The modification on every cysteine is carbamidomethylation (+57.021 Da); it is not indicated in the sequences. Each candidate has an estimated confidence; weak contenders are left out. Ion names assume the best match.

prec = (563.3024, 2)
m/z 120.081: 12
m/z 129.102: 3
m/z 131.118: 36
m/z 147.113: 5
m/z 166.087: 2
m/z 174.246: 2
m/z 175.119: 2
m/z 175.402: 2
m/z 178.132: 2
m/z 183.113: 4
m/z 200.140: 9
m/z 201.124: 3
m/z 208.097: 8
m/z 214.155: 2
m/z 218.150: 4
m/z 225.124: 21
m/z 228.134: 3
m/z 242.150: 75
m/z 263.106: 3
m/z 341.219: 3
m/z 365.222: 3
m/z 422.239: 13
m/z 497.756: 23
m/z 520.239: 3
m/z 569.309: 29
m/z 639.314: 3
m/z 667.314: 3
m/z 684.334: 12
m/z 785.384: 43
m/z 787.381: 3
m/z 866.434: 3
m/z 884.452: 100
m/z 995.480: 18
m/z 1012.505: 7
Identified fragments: 147.113 = y1+; 218.150 = y2+; 365.222 = y3+; 422.239 = y4+; 569.309 = y5+; 684.334 = y6+; 785.384 = y7+; 884.452 = y8+; 1012.505 = y9+; 242.150 = b2+; 341.219 = b3+; 129.102 = y1-H2O+; 200.140 = y2-H2O+; 201.124 = y2-NH3+; 667.314 = y6-NH3+; 866.434 = y8-H2O+; 995.480 = y9-NH3+; 497.756 = y9-H2O++; 225.124 = b2-NH3+; 214.155 = a2+; 228.134 = int(QV); 120.081 = imm. F
Top hit: IQVTDFGFAK, probability 70%; or LQVTDFGFAK, probability 25%
Precursor neutral mass: 1124.590 Da

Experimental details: The sample derives from Homo sapiens. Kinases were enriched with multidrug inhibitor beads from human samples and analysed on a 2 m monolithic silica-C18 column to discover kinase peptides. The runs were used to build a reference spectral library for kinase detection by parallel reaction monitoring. Sample conditions: extract: multidrug inhibitor bead kinase enrichment; method: 2 m monolithic silica-C18 column, Q Exactive. Precursor fragmentation: HCD.